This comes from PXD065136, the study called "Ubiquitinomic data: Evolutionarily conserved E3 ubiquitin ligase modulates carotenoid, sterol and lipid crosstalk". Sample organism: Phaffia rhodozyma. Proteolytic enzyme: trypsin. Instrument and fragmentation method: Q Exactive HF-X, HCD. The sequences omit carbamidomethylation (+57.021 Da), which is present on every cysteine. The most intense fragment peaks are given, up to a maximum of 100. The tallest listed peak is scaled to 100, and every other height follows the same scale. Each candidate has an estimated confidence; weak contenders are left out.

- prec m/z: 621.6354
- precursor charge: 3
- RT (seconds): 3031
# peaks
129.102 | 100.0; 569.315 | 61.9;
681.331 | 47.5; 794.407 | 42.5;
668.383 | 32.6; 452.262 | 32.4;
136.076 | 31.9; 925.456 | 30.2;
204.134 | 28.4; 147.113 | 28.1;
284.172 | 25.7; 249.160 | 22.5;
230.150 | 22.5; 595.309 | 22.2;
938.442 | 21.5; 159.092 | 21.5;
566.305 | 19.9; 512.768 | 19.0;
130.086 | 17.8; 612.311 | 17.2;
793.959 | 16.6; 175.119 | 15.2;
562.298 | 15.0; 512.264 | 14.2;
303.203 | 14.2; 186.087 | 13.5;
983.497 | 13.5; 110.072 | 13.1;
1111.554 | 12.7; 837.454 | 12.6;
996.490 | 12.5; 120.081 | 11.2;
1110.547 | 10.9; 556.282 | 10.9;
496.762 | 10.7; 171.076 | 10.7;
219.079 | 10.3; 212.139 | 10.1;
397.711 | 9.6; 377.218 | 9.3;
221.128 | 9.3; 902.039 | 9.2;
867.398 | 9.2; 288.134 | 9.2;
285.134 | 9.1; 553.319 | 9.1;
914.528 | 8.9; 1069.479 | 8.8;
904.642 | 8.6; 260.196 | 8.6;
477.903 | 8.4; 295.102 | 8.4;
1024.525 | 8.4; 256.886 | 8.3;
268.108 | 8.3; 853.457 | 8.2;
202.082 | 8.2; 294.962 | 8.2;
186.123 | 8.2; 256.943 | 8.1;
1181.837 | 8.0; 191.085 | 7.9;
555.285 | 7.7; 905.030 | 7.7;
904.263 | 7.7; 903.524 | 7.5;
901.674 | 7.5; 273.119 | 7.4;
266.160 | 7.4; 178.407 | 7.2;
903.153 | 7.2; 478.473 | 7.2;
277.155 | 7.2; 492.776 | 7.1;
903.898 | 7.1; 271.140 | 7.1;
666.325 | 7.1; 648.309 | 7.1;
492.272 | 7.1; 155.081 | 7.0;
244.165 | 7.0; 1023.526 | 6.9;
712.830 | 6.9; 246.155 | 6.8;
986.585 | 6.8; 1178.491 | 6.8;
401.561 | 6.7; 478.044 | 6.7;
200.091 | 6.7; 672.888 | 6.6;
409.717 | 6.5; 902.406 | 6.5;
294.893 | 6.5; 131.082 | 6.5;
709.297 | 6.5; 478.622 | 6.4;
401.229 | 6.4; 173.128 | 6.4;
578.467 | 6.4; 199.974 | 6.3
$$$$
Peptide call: TKFTGMSNAMLDNPAHK - 99%
Mods: none
Bond coverage: 11 of 16
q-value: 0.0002
Source protein: Glutathione reductase (A0A0F7SQZ4)
Taxon: Phaffia rhodozyma
Peak labels: 110.072: imm. H; 120.081: imm. F; 129.102: y1-H2O+; 130.086: y1-NH3+; 147.113: y1+; 212.139: b2-H2O+; 230.150: b2+; 266.160: y2-H2O+; 273.119: SNA internal; 284.172: y2+; 377.218: b3+; 397.711: y7++; 452.262: y4+; 566.305: y5+; 666.325: b6+; 681.331: y6+; 794.407: y7+; 867.398: b8+; 925.456: y8+; 938.442: b9+; 996.490: y9+; 1069.479: b10+